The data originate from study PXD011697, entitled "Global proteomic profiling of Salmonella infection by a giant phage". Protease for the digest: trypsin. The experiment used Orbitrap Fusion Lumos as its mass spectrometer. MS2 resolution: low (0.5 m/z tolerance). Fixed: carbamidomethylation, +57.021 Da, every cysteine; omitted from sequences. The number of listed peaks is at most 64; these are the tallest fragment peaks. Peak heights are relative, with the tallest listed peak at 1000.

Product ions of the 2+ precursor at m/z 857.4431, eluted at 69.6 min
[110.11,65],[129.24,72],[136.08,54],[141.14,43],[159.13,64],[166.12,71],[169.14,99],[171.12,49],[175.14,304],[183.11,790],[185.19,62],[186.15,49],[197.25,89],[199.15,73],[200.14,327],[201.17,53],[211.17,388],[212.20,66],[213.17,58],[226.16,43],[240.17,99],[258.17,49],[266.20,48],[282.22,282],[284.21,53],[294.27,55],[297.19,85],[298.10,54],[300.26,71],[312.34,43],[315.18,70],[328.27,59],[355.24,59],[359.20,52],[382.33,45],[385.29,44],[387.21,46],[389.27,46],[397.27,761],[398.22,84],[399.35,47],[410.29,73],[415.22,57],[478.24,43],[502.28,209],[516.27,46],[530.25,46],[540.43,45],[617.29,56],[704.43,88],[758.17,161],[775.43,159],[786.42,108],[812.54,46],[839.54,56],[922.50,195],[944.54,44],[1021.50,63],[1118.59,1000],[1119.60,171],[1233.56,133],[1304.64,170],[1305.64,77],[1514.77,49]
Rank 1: AQPIADPVFASDIVDR - 99%
Modifications: none; Mass error: -1.0 ppm; Bonds covered: 12 of 15; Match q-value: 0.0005
Ion assignments: y10 (1118.59), b2-NH3 (183.11), b2 (200.14), y1 (175.14), y4 (502.28), y8 (922.50), y10 13C (1119.60), y12 (1304.64), y14++ (758.17), y7 (775.43), y11 (1233.56), y6 (704.43), b3 (297.19), y12 13C (1305.64), b4 (410.29), y9 (1021.50), y14 (1514.77), y3 (389.27), a4 (382.33)